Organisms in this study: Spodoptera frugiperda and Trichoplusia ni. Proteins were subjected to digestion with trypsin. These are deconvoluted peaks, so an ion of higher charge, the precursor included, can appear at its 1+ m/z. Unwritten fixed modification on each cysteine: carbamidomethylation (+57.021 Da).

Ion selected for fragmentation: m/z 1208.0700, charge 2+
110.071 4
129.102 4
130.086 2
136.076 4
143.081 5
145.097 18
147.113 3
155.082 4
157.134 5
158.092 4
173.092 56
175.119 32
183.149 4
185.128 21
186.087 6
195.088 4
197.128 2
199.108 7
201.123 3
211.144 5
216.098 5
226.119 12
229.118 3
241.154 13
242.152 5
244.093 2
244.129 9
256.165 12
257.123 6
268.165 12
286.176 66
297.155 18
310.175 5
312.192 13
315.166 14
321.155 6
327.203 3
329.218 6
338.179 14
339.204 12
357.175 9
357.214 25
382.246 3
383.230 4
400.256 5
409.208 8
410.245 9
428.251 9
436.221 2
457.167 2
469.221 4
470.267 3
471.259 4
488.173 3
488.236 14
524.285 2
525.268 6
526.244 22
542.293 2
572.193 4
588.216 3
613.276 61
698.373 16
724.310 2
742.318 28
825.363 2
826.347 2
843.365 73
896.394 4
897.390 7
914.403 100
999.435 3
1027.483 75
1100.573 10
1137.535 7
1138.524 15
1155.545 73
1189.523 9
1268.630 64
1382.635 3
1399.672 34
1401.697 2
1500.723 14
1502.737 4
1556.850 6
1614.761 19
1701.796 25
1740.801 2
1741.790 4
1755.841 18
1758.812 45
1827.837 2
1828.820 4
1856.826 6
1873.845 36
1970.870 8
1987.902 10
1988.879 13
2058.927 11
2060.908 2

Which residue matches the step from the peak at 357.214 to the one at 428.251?
Difference 71.037, in line with alanine (A) (residue mass 71.037).

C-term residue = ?
Arginine, symbol R.

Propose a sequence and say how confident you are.
TALAANN(deam)GSNTMLQLATESGMYR
Assignment confidence: almost certain

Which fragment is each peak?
{"914.40": "y8", "1027.48": "y9", "1155.55": "y10", "843.37": "y7", "286.18": "b3", "1268.63": "y11", "613.28": "y5", "173.09": "b2", "1758.81": "y16", "1873.85": "y17", "1399.67": "y12", "175.12": "y1", "742.32": "y6", "1701.80": "y15", "357.21": "b4", "526.24": "y4", "185.13": "int. AL", "1614.76": "y14", "145.10": "a2", "1138.52": "y10-NH3", "1500.72": "y13", "338.18": "y2", "268.17": "b3-H2O", "339.20": "b4-H2O", "256.17": "int. ALA", "2058.93": "y19", "428.25": "b5", "1970.87": "y18-NH3", "1137.54": "y10-H2O", "321.16": "y2-NH3", "329.22": "a4", "1856.83": "y17-NH3", "257.12": "int. AAN", "525.27": "b6-NH3", "186.09": "int. AN", "400.26": "a5", "143.08": "int. AA", "242.15": "int. LQ", "157.13": "int. AL-CO", "216.10": "int. NT", "155.08": "b2-H2O", "1741.79": "y16-NH3", "136.08": "Imm-Y", "158.09": "y1-NH3", "896.39": "y8-H2O", "469.22": "y3", "327.20": "int. ALAA", "1382.64": "y12-NH3", "999.44": "b11-NH3", "524.29": "b6-H2O", "2060.91": "b21-NH3", "1740.80": "y16-H2O", "724.31": "y6-H2O", "825.36": "y7-H2O", "826.35": "y7-NH3", "542.29": "b6"}

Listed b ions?
b2, b3, b4, b5 and b6.

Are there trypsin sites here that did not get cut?
None.

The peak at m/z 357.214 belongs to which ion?
m/z 357.214 is assigned as b4, that is, the first 4 residues (TALA), charge 1+.

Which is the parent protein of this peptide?
Transient receptor potential cation channel protein painless (LOC118267414, A0A9R0D1Z4, Spodoptera frugiperda), residues 269 to 291 (not unique: other genes encoding it, 1).